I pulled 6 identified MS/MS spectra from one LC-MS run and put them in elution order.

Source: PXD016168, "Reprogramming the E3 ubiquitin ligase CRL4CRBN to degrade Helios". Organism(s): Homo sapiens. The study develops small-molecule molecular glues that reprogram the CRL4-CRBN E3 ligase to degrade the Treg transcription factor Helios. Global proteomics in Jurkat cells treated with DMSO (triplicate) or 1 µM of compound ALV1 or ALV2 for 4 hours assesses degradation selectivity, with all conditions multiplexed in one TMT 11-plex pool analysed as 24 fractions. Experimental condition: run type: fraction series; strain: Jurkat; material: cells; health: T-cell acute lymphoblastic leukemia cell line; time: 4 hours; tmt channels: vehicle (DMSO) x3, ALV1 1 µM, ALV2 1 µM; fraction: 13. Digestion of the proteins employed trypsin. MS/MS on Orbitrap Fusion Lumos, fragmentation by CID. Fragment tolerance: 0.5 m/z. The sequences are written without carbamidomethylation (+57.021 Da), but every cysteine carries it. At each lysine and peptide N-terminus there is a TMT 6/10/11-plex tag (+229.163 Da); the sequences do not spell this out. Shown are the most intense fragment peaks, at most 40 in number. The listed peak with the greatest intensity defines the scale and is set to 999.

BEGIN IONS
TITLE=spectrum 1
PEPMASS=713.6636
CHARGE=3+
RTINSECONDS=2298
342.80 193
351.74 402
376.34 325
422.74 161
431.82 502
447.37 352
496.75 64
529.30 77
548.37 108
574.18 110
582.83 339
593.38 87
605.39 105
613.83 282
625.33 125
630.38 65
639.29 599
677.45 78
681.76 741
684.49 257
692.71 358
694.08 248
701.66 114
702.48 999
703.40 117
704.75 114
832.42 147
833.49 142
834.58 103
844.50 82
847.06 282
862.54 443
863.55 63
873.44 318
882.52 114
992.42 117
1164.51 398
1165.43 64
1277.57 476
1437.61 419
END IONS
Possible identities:
1) DDNEECGDICPGTAK | 0.99
Annotated peaks: 351.74: y5++, 376.34: y1, 431.82: y6++, 447.37: y2, 496.75: b6++, 548.37: y3, 582.83: b8++, 605.39: y4, 630.38: b9-H2O++, 639.29: b9++, 684.49: y5-H2O, 702.48: y5, 832.42: b5, 844.50: y6-H2O, 847.06: b13++, 862.54: y6, 863.55: y6 isotope, 873.44: b14-H2O++, 882.52: b14++, 992.42: b6, 1164.51: b8, 1165.43: b8 isotope, 1277.57: b9, 1437.61: b10

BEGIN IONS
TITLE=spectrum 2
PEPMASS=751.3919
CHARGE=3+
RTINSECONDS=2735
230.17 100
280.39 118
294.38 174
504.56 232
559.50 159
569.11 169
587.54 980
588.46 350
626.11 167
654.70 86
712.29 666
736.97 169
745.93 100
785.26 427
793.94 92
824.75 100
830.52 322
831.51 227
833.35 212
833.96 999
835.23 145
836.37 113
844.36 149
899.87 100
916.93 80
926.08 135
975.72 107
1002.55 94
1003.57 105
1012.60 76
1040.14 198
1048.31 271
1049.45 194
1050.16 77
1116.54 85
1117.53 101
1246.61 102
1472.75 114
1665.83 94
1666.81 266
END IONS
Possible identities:
1) KPPPEENGDYTYVER | 0.99
Annotated peaks: 294.38: b1++, 504.56: b5++, 569.11: b6++, 587.54: b1, 588.46: b1 isotope, 626.11: b7++, 654.70: b8++, 712.29: b9++, 785.26: y13++, 830.52: y6, 833.35: y14++, 835.23: b11-H2O++, 844.36: b11++, 916.93: b12-NH3++ or b12-H2O++, 1002.55: y8, 1116.54: y9, 1665.83: y14

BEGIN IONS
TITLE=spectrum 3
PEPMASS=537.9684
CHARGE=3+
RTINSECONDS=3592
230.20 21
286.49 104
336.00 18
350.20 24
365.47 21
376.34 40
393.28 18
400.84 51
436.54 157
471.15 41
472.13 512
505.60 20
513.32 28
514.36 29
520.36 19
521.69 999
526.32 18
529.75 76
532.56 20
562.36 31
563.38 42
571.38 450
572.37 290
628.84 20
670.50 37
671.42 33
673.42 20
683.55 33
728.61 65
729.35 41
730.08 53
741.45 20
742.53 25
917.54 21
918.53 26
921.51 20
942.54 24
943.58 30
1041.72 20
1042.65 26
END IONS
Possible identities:
1) ELQEAAAVPTTPR | 0.90
Annotated peaks: 286.49: y5++, 436.54: b6++, 472.13: b7++ or b2, 521.69: b8++, 571.38: y5, 670.50: y6, 729.35: b4, 741.45: y7, 942.54: b7, 1041.72: b8

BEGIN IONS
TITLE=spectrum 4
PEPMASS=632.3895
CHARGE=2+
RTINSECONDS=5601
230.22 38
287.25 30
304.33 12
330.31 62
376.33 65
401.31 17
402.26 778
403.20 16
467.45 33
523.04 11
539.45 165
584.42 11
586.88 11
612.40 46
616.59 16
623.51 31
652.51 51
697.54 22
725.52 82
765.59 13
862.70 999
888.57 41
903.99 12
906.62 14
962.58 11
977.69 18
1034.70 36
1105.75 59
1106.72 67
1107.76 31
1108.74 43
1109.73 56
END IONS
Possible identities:
1) GDPLIYK | 0.99
Annotated peaks: 287.25: b1, 376.33: y1, 402.26: b2, 403.20: b2 isotope, 539.45: y2, 612.40: b4, 623.51: precursor-H2O++, 652.51: y3, 697.54: a5, 725.52: b5, 862.70: y5, 888.57: b6

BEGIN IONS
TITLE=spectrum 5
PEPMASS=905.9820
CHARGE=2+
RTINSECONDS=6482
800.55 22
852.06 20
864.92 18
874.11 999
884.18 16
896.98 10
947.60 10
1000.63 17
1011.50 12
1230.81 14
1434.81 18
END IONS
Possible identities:
1) M(ox)GFTEVTPVTGASLR | 0.90
Annotated peaks: 800.55: y8, 1011.50: b7

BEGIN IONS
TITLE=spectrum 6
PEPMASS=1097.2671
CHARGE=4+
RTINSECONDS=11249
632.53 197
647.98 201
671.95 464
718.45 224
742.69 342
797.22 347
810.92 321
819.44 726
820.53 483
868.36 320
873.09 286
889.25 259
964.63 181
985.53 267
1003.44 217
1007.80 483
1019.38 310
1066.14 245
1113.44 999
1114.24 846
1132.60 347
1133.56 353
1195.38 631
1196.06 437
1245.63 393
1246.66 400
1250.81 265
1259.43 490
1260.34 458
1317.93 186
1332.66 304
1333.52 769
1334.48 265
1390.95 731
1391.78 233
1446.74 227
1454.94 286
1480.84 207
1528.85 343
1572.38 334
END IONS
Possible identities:
1) ETEETPSELSFQDFEYPDYDDYRAEAFLHQQK | 0.90
Annotated peaks: 632.53: y3, 718.45: b4, 742.69: y16+++, 819.44: b5, 820.53: b5 isotope, 985.53: b7-H2O, 1003.44: b7, 1113.44: y16++, 1132.60: b8, 1245.63: b9, 1259.43: y18++, 1317.93: b20-H2O++, 1332.66: b10 or y19++